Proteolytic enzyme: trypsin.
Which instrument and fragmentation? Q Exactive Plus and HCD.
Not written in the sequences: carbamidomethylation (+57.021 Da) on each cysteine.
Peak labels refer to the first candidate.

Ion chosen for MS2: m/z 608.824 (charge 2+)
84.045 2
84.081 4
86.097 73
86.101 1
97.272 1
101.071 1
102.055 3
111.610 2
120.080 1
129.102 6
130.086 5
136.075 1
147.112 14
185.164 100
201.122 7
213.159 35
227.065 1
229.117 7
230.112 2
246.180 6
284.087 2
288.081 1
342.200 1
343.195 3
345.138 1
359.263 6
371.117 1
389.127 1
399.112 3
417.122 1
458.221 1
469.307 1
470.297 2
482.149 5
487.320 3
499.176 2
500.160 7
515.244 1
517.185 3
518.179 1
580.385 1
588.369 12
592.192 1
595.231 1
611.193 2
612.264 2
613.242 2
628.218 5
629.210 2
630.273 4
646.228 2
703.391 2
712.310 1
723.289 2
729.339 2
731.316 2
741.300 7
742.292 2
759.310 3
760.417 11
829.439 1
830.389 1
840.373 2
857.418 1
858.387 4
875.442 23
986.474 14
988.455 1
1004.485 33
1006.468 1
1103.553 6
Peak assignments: y(1) (147.112); y(2) (246.180); y(3) (359.263); y(4) (487.320); y(5) (588.369); y(6) (703.391); y(7) (760.417); y(8) (875.442); y(9) (1004.485); y(10) (1103.553); b(2) (213.159); b(3) (342.200); b(8) (858.387); y(1)-H2O (129.102); y(1)-NH3 (130.086); y(4)-H2O (469.307); y(4)-NH3 (470.297); y(6)-H2O++ (343.195); y(9)-H2O (986.474); b(7)-H2O (712.310); b(8)-H2O (840.373); a(2) (185.164); a(8) (830.389); internal VQ[Deamidated]-CO (201.122); internal VQ[Deamidated] (229.117); internal TQ (230.112); internal N[Deamidated]GD (288.081); internal DTQ (345.138); internal N[Deamidated]GDT (389.127); internal Q[Deamidated]N[Deamidated]GD (417.122); internal DTQL (458.221); imm(Q-NH3) (84.045); imm(K-NH3) (84.081); imm(L/I) (86.097); imm(Q) (101.071)
Sequence: IVQ[Deamidated]N[Deamidated]GDTQLVK
Probability correct: 0.99
Monoisotopic mass: 1215.6347 Da
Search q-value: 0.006
Observed mass: 1215.633 Da